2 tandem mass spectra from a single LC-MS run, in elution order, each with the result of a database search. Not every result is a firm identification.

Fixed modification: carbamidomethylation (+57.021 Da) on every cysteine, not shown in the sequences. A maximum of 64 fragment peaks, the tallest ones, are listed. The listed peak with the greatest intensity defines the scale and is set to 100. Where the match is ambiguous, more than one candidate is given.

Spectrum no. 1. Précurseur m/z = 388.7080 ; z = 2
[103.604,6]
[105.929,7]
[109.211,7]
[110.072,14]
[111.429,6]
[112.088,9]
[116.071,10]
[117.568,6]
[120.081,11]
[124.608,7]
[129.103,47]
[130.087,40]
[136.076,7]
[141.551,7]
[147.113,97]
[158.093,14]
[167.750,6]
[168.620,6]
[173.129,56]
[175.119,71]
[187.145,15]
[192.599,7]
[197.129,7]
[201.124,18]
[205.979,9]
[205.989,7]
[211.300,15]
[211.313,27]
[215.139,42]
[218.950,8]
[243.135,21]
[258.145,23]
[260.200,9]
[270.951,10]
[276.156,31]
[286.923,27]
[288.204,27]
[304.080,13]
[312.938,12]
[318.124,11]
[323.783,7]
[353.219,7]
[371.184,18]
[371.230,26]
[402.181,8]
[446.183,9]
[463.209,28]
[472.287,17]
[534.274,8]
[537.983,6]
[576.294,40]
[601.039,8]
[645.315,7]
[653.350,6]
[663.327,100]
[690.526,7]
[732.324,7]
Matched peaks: 175.119: y1, 576.294: y5, 663.327: y6, 201.124: b2, 258.145: b3, 371.230: b4, 158.093: y1-NH3, 645.315: y6-H2O, 353.219: b4-H2O, 173.129: a2, 402.181: int. GLCA, 112.088: imm(R-NH3)
Match: LSGLCAR
Certainty: 80%

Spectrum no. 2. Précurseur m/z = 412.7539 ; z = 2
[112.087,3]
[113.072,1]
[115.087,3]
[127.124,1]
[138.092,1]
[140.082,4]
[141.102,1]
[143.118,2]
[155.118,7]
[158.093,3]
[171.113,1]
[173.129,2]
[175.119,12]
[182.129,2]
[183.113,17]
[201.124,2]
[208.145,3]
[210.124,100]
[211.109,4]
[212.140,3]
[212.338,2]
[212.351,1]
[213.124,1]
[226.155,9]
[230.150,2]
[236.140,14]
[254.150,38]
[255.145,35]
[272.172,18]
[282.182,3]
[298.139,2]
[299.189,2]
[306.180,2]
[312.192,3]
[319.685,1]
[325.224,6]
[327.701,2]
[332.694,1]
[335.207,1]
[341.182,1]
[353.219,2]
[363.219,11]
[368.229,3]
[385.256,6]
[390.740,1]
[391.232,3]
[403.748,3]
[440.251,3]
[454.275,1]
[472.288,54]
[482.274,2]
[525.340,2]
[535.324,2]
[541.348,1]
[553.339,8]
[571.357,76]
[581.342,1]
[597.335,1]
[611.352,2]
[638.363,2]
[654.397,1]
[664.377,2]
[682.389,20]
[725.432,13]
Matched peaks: none
Match: unknown

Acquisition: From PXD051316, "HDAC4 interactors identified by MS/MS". Organism of origin: Homo sapiens. The study investigates how HDAC4 forms a complex with HDAC1/HDAC2 to deacetylate H2BK120 and support homologous recombination DNA repair, and how HDAC4 degradation contributes to senescence. For interactor discovery, GFP-tagged HDAC4 was pulled down from leiomyosarcoma cell lysates with GFP-Trap beads (V5-Trap beads as control) and the co-purified proteins were identified by LC-MS/MS. Recorded for this sample: strain: SK-LMS-1; material: cell lysate; genotype: HDAC4-GFP expression; treatment: HDAC4-GFP pull-down (GFP-Trap beads); extract: immunoprecipitate, in-gel trypsin digest; method: nano LC-MS/MS, Top20 data-dependent acquisition. The proteins underwent trypsin digestion. Fragmentation was carried out by HCD.